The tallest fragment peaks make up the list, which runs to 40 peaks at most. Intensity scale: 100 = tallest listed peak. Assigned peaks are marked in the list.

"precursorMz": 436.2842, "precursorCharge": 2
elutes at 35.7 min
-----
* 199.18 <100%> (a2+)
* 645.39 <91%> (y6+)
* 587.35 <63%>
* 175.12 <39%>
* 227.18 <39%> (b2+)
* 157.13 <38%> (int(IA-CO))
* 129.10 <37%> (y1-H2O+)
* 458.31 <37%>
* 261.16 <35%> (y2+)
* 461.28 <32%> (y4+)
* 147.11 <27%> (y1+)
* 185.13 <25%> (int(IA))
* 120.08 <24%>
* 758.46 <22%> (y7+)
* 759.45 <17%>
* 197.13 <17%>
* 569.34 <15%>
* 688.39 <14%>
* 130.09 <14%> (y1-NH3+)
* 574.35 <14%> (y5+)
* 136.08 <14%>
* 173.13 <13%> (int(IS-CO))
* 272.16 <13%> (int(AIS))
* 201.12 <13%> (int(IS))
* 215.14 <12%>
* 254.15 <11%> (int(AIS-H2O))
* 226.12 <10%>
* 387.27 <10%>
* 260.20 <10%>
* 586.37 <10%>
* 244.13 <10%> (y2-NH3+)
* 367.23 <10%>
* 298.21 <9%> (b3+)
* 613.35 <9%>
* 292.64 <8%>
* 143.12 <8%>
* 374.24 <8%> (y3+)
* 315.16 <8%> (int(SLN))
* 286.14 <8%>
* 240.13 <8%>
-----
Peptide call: IIAISLNK - 0.99
Mods: none
Chemical formula: C40H74N10O11
Calculated monoisotopic mass: 870.5539 Da
Error: -0.0 ppm
Backbone bonds with an ion: 7 of 7
Observed mass: 870.554 Da
Likely also present: DGIQALVR, 2+, precursor 436.25. Ions: y1+ 175.12, b3+ 286.14, y3+ 387.27, y4+ 458.31, y5+ 586.37

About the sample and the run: The sample: run type: standard. The spectra were recorded with HCD fragmentation. The sample consists of synthetic peptides.